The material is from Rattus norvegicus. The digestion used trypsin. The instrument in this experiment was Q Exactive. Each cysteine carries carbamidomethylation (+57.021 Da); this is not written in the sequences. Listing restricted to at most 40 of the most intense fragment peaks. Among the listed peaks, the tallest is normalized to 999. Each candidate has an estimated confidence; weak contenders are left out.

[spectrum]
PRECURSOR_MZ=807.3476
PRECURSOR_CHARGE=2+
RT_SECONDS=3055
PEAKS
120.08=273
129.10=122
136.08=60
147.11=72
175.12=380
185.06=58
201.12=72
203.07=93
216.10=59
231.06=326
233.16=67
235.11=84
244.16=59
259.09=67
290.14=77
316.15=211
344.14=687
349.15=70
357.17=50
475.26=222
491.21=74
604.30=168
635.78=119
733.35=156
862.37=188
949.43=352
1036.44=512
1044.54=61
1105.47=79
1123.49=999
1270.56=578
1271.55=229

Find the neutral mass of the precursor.
1612.681 Da, the result of (m/z minus 1.00728) times 2.

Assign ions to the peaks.
  1123.49 y10
  344.14 b3
  1270.56 y11
  1036.44 y9
  175.12 y1
  949.43 y8
  231.06 b2
  120.08 Imm-F
  475.26 y4
  316.15 a3
  862.37 y7
  604.30 y5
  733.35 y6
  635.78 y11^2+
  203.07 a2
  235.11 internal FS
  1105.47 y10-H2O
  290.14 y2
  491.21 b4
  259.09 internal EE

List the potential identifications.
DDIFSSSEEEGKDR
Assignment confidence: 99%

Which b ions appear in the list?
b2, b3 and b4.

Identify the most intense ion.
m/z 1123.49 = y10; the last 10 residues (SSSEEEGKDR), charge 1+.

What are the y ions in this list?
y1, y2, y4, y5, y6, y7, y8, y9, y10 and y11.

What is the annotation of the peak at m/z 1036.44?
m/z 1036.44: y9, the last 9 residues (SSEEEGKDR), charge 1+.